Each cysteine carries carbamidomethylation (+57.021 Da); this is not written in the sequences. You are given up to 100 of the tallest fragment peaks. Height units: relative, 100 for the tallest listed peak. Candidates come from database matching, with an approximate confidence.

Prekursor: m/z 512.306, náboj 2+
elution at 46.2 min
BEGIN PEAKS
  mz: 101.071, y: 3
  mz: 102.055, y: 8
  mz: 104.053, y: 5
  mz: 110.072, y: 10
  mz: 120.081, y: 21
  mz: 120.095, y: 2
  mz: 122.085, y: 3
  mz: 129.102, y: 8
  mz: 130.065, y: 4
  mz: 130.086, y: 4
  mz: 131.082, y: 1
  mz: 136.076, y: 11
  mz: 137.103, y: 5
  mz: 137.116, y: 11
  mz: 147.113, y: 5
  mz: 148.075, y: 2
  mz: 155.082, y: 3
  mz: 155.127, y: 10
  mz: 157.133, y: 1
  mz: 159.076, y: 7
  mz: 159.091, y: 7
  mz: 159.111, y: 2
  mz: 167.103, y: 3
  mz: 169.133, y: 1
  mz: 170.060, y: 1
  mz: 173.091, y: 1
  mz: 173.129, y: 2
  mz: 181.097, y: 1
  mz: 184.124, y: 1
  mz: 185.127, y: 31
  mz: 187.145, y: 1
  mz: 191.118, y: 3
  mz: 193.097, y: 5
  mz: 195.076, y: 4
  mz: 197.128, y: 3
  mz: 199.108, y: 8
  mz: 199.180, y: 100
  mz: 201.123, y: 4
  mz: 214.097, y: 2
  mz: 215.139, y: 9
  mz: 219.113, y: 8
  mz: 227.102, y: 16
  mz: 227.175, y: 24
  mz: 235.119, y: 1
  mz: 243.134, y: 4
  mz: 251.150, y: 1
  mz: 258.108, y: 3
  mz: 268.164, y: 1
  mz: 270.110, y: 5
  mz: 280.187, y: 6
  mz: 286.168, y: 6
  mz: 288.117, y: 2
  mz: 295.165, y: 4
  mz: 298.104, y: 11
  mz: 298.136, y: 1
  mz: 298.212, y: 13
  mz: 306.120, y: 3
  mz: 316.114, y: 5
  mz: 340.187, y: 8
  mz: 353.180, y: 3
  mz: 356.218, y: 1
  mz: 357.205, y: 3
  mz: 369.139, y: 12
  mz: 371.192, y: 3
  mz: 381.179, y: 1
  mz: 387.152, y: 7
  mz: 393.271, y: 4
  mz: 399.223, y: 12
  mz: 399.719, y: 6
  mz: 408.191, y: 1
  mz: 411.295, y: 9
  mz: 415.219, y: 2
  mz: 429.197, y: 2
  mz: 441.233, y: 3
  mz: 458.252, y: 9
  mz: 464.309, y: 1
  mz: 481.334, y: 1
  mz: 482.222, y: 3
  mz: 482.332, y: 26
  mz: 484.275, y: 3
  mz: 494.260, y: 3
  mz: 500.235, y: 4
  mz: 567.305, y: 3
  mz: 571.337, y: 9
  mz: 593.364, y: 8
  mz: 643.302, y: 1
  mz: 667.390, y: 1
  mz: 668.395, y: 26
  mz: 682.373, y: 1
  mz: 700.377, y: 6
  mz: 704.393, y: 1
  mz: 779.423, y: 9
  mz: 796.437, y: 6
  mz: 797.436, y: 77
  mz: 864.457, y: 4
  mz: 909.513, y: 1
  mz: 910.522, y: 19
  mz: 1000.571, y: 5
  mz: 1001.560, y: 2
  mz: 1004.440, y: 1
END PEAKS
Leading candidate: IIPEITAMK(+8.01) [90%]
PTMs: a heavy SILAC label on K9
Theoretical neutral mass: 1022.5926 Da
Explained intensity: 50%
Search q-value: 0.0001
From protein: DNA topoisomerase 2-beta (TOP2B, Q02880)
Species: Homo sapiens
Neutral mass: 1022.597 Da
Order not shown by the fragments: none
Identified fragments: {"Imm-E": 102.055, "Imm-M": 104.053, "y1-H2O": 137.116, "internal TA-H2O": 155.082, "y1": 155.127, "internal TA": 173.091, "internal IT-CO": 187.145, "internal IT-H2O": 197.128, "internal PE-CO": 199.108, "a2": 199.180, "internal IT": 215.139, "internal PE": 227.102, "b2": 227.175, "internal EI": 243.134, "y2": 286.168, "internal IPE": 340.187, "y3": 357.205, "y7 2+": 399.223, "internal EITA": 415.219, "y4-NH3": 441.233, "y4": 458.252, "y5": 571.337, "y6-H2O": 682.373, "y6": 700.377, "y7-H2O": 779.423, "y7": 797.436, "y8": 910.522}

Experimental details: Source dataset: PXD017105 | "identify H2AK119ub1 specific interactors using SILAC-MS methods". organism=Homo sapiens. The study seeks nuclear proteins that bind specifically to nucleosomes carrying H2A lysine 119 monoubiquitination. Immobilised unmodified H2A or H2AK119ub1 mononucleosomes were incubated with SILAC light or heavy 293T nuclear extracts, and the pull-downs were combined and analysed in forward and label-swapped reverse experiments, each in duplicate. Sample details: strain: HEK293T; material: nuclear extract pull-down; extract: mononucleosome pull-down, in-gel digest; bait: H2AK119ub1 mononucleosome and unmodified H2A mononucleosome mixed. Proteins were subjected to digestion with trypsin. Spectra were recorded on Q Exactive using HCD fragmentation.